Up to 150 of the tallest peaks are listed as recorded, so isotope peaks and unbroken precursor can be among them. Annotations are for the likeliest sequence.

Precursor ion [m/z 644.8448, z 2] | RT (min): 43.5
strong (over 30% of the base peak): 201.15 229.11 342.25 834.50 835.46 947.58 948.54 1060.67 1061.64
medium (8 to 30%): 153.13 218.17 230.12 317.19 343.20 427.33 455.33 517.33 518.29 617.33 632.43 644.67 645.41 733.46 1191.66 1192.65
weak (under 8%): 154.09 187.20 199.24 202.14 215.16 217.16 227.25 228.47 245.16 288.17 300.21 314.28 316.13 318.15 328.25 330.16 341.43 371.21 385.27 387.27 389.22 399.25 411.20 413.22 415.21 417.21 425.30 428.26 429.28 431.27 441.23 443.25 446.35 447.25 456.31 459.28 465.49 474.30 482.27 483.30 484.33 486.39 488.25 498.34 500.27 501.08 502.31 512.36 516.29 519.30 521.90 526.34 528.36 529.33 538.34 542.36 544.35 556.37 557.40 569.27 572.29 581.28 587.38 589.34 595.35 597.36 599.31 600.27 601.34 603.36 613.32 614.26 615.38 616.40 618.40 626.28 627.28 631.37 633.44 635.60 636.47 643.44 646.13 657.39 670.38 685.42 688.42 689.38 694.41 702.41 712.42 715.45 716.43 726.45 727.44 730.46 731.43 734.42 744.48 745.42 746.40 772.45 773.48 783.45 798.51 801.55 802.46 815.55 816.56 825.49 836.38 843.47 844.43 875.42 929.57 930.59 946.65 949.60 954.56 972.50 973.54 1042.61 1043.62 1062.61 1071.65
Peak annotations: y2 at 218.17, y3 at 317.19, y4 at 446.35, y5 at 517.33, y6 at 632.43, y7 at 733.46, y8 at 834.50, y9 at 947.58, y10 at 1060.67, y11 at 1191.66, b2 at 229.11, b3 at 342.25, b4 at 455.33, b5 at 556.37, b7 at 772.45, b8 at 843.47, b9 at 972.50, y3-NH3 at 300.21, y6-NH3 at 615.38, y8-H2O at 816.56, y9-H2O at 929.57, y10-H2O at 1042.61, b5-H2O at 538.34, b8-H2O at 825.49, a2 at 201.15, a3 at 314.28, a4 at 427.33, a5 at 528.36, a7 at 744.48, y4 isotope at 447.25, b4 isotope at 456.31, b5 isotope at 557.40, y6-NH3 isotope at 616.40, y6 isotope at 633.44, y7 isotope at 734.42, b7 isotope at 773.48, y8 isotope at 835.46, b8 isotope at 844.43, y9-H2O isotope at 930.59, y9 isotope at 948.54, b9 isotope at 973.54, y10 isotope at 1061.64, y11 isotope at 1192.65
Potential peptides:
1. PMIITTDAEVAK | almost certain
Formula: C56H97N13O19S
Cleavages seen: 10 of 11
Neutral mass: 1287.675 Da
Termini: one end was not made by the enzyme

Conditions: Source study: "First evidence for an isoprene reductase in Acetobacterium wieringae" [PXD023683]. Recorded for this sample: organism: enrichment culture (Acetobacterium wieringae and Comamonas sp.); material: cells; medium: H2/bicarbonate minimal medium; treatment: no isoprene; time: 10 days. Proteolytic enzyme: trypsin. Acquired on Orbitrap Fusion Lumos with HCD. Fragments were measured at unit resolution, so match them within 0.5 m/z.